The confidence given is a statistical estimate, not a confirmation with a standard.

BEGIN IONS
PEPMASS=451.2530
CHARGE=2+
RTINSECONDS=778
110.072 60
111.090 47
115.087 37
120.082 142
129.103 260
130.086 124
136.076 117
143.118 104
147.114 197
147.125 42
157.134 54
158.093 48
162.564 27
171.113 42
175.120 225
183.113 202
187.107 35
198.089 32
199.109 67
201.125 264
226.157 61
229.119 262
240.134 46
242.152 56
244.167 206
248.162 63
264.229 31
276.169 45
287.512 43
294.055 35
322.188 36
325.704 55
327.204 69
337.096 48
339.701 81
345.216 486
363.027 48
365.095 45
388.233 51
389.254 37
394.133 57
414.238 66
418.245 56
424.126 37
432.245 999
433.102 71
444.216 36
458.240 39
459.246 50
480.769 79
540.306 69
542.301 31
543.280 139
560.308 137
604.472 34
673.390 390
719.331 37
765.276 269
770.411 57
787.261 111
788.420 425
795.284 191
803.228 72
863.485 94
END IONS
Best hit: LDLQSPTK, high, 99%
Calculated monoisotopic mass: 900.4916 Da
Explained intensity: 55%
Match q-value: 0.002
Organism: Homo sapiens
Precursor neutral mass: 900.491 Da
Ions assigned: 129.103 is y1-H2O, 130.086 is y1-NH3, 147.114 is y1, 171.113 is internal-PT-CO, 199.109 is internal-PT, 201.125 is a2, 229.119 is b2, 242.152 is internal-LQ, 248.162 is y2, 327.204 is y3-H2O, 345.216 is y3, 414.238 is y4-H2O, 432.245 is y4, 542.301 is y5-H2O, 543.280 is y5-NH3, 560.308 is y5, 673.390 is y6, 770.411 is y7-H2O, 788.420 is y7

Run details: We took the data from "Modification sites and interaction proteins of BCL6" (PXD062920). The sample derives from Homo sapiens. Sample details: material: BCL6 immunocomplex gel band; extract: BCL6 immunoprecipitation, in-gel trypsin digest; treatment: bait: BCL6. Peptides were produced with trypsin as the protease. MS2 spectra: HCD, acquired on Orbitrap Fusion Lumos.